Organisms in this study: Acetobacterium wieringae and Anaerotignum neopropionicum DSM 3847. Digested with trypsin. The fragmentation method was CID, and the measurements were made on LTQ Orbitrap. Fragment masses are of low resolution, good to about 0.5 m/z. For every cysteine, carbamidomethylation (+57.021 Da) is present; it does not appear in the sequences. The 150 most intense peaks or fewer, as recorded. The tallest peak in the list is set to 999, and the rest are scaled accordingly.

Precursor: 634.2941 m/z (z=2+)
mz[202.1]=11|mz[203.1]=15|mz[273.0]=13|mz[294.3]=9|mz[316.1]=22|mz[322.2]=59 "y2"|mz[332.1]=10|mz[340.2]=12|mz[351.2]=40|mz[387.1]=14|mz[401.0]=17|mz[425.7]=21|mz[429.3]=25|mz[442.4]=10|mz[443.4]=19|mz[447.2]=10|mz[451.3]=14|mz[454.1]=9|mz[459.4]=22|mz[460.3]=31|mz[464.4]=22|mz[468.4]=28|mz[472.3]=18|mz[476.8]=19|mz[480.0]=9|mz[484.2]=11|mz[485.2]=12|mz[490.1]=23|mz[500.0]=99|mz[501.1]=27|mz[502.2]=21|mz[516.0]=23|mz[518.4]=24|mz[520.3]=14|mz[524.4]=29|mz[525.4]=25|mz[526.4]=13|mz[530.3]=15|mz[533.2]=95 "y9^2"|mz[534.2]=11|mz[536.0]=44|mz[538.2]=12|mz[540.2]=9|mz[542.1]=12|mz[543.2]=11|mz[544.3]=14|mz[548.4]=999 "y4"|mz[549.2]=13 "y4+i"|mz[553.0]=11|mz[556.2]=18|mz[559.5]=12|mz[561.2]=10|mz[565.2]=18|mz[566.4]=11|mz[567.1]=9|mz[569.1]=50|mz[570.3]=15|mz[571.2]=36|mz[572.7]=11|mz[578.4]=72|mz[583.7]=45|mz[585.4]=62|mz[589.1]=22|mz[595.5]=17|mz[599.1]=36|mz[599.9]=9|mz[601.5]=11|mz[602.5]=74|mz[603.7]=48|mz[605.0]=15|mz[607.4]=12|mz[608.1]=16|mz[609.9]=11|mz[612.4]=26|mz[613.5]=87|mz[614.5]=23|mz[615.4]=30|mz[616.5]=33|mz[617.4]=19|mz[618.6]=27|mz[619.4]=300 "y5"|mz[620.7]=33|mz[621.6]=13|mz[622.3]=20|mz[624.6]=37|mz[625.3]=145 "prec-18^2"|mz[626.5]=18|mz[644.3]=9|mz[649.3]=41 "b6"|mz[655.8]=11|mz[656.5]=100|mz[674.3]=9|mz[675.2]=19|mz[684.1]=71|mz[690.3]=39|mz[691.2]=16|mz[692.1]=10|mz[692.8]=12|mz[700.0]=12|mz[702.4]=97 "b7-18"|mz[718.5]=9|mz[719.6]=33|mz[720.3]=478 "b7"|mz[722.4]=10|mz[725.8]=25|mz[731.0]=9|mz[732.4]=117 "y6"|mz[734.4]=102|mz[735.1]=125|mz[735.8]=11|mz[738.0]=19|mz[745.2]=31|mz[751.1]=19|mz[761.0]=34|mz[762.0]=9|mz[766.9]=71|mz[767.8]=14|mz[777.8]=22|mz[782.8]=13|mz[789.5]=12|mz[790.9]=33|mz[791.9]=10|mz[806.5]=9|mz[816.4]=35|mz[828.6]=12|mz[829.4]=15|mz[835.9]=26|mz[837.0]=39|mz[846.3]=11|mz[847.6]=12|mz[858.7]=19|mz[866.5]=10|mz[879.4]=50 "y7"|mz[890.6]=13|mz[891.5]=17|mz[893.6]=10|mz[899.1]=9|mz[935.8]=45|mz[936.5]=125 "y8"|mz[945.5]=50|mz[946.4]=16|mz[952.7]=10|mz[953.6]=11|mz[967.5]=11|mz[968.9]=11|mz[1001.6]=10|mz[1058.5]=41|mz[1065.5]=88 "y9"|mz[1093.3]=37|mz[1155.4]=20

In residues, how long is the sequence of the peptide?
11 residues long.

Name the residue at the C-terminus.
R = arginine.

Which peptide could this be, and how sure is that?
AMEGM[Oxidation]LAPEFR
Certainty: 99%
Other contenders: none close

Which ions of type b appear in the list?
b6 and b7.

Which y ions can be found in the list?
y2, y4, y5, y6, y7, y8 and y9.

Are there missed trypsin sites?
No, none.

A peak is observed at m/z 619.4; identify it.
m/z: 619.4 | Ion: y5 | Description: the last 5 residues (APEFR), charge 1+